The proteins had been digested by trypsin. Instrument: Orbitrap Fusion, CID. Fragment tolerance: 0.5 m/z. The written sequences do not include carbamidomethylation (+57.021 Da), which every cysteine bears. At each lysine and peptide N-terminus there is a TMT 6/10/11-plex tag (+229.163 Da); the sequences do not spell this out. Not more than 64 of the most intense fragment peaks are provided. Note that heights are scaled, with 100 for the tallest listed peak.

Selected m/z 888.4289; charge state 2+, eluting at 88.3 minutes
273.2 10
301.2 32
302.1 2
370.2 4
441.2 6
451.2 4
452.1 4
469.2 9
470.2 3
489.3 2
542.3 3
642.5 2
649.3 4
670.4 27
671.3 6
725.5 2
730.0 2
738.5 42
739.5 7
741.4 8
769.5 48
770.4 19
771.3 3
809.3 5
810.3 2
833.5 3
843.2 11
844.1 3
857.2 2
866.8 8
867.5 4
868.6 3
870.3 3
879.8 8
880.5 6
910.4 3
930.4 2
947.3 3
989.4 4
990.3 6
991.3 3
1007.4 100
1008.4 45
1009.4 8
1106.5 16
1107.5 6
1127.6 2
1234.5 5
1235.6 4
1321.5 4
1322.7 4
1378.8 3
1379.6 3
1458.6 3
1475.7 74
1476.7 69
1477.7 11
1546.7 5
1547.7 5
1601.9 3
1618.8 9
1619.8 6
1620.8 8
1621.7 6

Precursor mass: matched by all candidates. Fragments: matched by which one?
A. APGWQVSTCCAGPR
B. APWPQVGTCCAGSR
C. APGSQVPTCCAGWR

Selected: C, APGSQVPTCCAGWR. Looking at matched b and y ions, we get 9 for A, 7 for B and 18 for C.

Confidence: firm, 99%
Ions assigned: y4 at 489.3; y5 at 649.3; y6 at 809.3; y7 at 910.4; y8 at 1007.4; y9 at 1106.5; y10 at 1234.5; y11 at 1321.5; y12 at 1378.8; y13 at 1475.7; y13 2+ at 738.5; b1 at 301.2; b4 at 542.3; b5 at 670.4; b6 at 769.5; b9 at 1127.6; b13 at 1601.9; y8-H2O at 989.4; y8-NH3 at 990.3; y13-NH3 at 1458.6; a1 at 273.2; a5 at 642.5; a6 at 741.4; b5 13C at 671.3; b6 13C at 770.4; y6 13C at 810.3; y8-NH3 13C at 991.3; y8 13C at 1008.4; y9 13C at 1107.5; y10 13C at 1235.6; y11 13C at 1322.7; y12 13C at 1379.6; y13 13C at 1476.7